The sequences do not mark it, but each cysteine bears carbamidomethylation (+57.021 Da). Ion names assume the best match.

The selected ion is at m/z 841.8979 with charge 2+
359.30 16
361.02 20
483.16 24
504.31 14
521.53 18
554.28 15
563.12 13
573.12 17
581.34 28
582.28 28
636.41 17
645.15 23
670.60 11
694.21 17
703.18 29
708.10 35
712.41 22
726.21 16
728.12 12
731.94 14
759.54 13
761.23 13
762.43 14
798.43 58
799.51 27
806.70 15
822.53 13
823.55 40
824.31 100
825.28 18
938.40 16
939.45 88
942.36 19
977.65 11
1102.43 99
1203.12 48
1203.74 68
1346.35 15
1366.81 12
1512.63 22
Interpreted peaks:
| m/z | ion |
|---|---|
| 504.31 | y5-17 |
| 521.53 | y5 |
| 563.12 | b6-18 |
| 581.34 | b6 |
| 636.41 | y6 |
| 712.41 | y13^2 |
| 726.21 | b7-18 |
| 731.94 | y14-18^2 |
| 798.43 | y15^2 |
| 824.31 | y8 |
| 825.28 | y8 isotope |
| 939.45 | y9 |
| 942.36 | b9-18 |
| 1102.43 | y10 |
| 1203.74 | y11 |
| 1346.35 | b13 |
| 1366.81 | y12 |
| 1512.63 | b15-18 |
Interpretation: SDGGYTYDTSDLAAIK[Label:13C(6)] (confident, 99%)
Share of listed intensity explained: 58%
Bonds covered: 10 of 15
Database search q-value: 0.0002
Protein: Arginine--tRNA ligase, cytoplasmic (Rars1, Q9D0I9)
Precursor neutral mass: 1681.781 Da

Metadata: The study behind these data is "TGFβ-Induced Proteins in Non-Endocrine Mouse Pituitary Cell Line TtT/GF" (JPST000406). The sample was prepared from Mus musculus. The study asks which proteins are induced by TGFβ in the mouse pituitary cell line TtT/GF, which has folliculostellate and pericyte-like properties. SILAC was used: vehicle-treated cells in light medium were mixed with heavy-labelled cells treated with TGFβ or with the TGFβ receptor I inhibitor SB431542, in three experiments, with fractionated samples measured twice. The enzyme used for digestion was trypsin. The data come from LTQ Orbitrap. MS2 resolution: low (0.5 m/z tolerance).